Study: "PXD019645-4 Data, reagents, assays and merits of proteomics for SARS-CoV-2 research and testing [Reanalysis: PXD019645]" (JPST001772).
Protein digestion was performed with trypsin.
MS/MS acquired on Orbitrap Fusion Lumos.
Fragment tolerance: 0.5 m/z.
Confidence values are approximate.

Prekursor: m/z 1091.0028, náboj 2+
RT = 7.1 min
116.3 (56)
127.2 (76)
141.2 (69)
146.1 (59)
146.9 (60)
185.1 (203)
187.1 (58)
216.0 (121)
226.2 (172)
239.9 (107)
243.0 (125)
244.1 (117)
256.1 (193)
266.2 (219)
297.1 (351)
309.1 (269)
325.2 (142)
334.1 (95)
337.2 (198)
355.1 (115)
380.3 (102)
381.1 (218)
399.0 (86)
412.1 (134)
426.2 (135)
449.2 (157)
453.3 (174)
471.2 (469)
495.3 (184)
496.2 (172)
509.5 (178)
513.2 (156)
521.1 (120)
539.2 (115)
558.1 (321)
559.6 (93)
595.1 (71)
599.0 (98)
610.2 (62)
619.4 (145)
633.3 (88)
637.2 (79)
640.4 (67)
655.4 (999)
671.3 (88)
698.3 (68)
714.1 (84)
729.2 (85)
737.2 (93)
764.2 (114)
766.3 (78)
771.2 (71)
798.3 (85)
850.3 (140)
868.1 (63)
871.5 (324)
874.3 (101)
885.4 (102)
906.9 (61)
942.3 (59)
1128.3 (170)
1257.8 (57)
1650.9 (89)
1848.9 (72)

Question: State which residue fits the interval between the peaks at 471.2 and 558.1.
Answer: The spacing comes out at 86.9. That corresponds to serine (S), residue mass 87.0.

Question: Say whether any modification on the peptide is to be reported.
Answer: Modifications to report: none.

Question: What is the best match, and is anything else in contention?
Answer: EGPAASPAENEEGASEPSPGGIK (confidence 0.99)

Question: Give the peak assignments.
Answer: 146.9 -> y1, 471.2 -> y5, 558.1 -> y6, 655.4 -> y7, 871.5 -> y9, 942.3 -> y10, 1128.3 -> y12, 187.1 -> b2, 355.1 -> b4, 426.2 -> b5, 513.2 -> b6, 610.2 -> b7, 453.3 -> y5-H2O, 637.2 -> y7-H2O, 766.3 -> y8-H2O, 266.2 -> b3-H2O, 337.2 -> b4-H2O, 495.3 -> b6-H2O, 256.1 -> a3

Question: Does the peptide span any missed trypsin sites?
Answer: None were missed.

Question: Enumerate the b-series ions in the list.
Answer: b2, b4, b5, b6 and b7.

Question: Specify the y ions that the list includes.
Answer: y1, y5, y6, y7, y9, y10 and y12.

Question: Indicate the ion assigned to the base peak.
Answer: m/z 655.4 is assigned as y7, that is, the last 7 residues (PSPGGIK), charge 1+.